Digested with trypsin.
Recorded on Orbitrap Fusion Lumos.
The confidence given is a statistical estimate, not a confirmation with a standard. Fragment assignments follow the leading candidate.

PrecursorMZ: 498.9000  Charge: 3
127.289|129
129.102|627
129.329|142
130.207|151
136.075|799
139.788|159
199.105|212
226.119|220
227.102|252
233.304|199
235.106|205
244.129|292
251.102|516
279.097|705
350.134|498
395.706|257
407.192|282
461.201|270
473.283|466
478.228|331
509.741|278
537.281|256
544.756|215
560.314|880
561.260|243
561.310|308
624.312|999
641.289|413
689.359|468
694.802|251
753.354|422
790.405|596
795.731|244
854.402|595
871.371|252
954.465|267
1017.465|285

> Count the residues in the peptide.
A total of 12 residues.

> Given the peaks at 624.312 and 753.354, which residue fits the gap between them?
The gap is 129.042, which matches glutamate (E), residue mass 129.043.

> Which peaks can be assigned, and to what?
537.281: y4, 624.312: y5 +S, 753.354: y6 +E, 854.402: y7 +T, 1017.465: y8 +Y, 544.756: y9²⁺ +A, 244.129: b2 +KD, 407.192: b3 +Y, 478.228: b4 +A, 641.289: b5 +Y, 129.102: y1-H2O, 473.283: y4-CH4SO, 560.314: y5-CH4SO, 689.359: y6-CH4SO, 790.405: y7-CH4SO, 226.119: b2-H2O, 227.102: b2-NH3, 461.201: b4-NH3, 235.106: int. YA, 251.102: int. DY-CO, 279.097: int. DY, 350.134: int. DYA, 136.075: Imm-Y

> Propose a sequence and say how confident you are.
KDYAYTESSM(+15.99)RK
Conf.: firm, 99%

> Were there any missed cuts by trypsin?
2 missed, following K1 and R11.

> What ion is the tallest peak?
The ion y5 accounts for m/z 624.312: the last 5 residues (SSMRK), charge 1+.